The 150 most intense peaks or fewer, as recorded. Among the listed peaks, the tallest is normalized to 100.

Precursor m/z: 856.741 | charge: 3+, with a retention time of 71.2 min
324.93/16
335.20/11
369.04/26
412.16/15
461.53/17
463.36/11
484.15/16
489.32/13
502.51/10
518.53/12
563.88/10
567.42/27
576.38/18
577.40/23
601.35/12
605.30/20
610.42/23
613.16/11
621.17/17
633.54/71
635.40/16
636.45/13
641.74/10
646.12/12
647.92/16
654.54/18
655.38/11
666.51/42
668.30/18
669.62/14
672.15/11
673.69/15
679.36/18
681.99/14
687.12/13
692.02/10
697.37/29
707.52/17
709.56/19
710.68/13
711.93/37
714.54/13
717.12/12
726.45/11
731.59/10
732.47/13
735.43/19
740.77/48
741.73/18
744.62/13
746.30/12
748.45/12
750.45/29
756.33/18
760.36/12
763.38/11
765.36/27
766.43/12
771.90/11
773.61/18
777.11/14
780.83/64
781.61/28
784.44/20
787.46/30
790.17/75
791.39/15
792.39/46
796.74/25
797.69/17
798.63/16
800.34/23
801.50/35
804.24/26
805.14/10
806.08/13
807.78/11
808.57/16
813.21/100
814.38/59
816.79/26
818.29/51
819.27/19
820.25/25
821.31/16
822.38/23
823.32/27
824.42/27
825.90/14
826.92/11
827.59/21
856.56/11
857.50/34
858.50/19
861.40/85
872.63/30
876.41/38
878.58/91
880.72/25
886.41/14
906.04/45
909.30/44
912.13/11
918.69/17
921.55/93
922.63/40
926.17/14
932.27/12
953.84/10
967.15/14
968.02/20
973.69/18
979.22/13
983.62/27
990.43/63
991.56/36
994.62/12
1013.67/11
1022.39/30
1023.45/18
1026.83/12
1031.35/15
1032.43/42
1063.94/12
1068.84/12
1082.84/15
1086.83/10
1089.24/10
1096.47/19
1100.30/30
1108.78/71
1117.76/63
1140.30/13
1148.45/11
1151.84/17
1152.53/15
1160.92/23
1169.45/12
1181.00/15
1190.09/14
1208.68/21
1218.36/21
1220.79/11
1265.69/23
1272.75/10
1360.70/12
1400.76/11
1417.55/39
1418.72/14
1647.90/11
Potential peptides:
1. VLRPAEVGVTEGGPSEEPEEK(carb)SGGD [0.80]
Measured neutral mass: 2567.201 Da
Fragment assignments:
335.20  y4
635.40  y6 +EK(carb)
861.40  y8 +PE
990.43  y9 +E
1417.55  y14
709.56  y14++
824.42  y16++ +TE
666.51  b6
921.55  b9 +VGV
461.53  b9++
576.38  b11++ +TE
1208.68  b12 +G
1265.69  b13 +G
633.54  b13++
681.99  b14++ +P
790.17  b16++ +SE
1032.43  b20++
1117.76  b21++ +K(carb)
1218.36  b24++ +SGG
746.30  y7-H2O
748.45  b7-NH3
1108.78  b21-H2O++
922.63  b9 isotope
991.56  y9 isotope
1418.72  y14 isotope

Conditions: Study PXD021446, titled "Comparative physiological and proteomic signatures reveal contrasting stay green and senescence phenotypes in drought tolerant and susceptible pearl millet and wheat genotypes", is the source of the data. Species in the dataset: Triticum aestivum and [Pennisetum] glaucum subsp. monodii. Conditions of this sample: extract: total protein, SDS-PAGE pre-fractionated, in-gel tryptic digest. Digestion of the proteins employed trypsin. Instrument: LTQ Orbitrap Elite; fragmentation: CID. MS2 resolution: low (0.5 m/z tolerance).